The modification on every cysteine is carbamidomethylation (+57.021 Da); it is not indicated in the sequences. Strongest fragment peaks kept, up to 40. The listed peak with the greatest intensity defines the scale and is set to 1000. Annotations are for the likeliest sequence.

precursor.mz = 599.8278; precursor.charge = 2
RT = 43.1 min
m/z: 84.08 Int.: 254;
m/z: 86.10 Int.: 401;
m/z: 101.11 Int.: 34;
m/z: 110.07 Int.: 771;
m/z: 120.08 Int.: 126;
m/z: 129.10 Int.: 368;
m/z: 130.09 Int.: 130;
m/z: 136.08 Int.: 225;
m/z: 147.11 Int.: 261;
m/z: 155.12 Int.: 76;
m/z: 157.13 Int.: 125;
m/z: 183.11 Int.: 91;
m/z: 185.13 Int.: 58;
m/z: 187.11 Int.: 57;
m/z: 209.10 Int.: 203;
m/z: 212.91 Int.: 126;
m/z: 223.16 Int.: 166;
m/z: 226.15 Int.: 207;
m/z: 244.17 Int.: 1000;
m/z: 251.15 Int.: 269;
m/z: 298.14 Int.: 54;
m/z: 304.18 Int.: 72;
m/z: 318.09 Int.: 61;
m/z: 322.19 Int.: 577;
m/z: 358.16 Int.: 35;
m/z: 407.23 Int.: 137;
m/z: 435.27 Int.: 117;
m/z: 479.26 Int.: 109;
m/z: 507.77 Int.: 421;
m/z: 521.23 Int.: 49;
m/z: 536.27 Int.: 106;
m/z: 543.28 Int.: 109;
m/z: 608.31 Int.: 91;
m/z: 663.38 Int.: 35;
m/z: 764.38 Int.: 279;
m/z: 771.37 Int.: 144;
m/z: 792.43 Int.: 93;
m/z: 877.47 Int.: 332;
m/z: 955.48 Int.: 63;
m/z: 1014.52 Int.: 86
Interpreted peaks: {"147.11": "y(1) +K", "244.17": "y(2) +P", "407.23": "y(3) +Y", "536.27": "y(4) +E", "764.38": "y(6) +LD", "877.47": "y(7) +L", "1014.52": "y(8) +H", "507.77": "y(8) 2+", "543.28": "y(9) 2+ +A", "185.13": "b(2) +IA", "322.19": "b(3) +H", "435.27": "b(4) +L", "663.38": "b(6) +LD", "792.43": "b(7) +E", "955.48": "b(8) +Y", "129.10": "y(1)-H2O", "130.09": "y(1)-NH3", "226.15": "y(2)-H2O", "304.18": "b(3)-H2O", "157.13": "a(2)", "209.10": "internal-AH", "223.16": "internal-HL-CO", "251.15": "internal-HL", "358.16": "internal-LDE", "479.26": "internal-HLLD", "84.08": "immonium K-NH3", "86.10": "immonium L/I", "101.11": "immonium K", "110.07": "immonium H", "136.08": "immonium Y"}
Top hit: IAHLLDEYPK
Confidence: 99%
Precursor mass error: +1.4 ppm; Explained intensity: 89%; Species: Dreissena polymorpha; Residues whose order the peaks leave open: L5-D6

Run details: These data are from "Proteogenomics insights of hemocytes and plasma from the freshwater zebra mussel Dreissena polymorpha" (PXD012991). The biological source of the sample is Dreissena polymorpha. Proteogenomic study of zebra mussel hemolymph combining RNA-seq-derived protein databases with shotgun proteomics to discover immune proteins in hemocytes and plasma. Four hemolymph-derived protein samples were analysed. Digestion was done with trypsin. Instrument used: Q Exactive.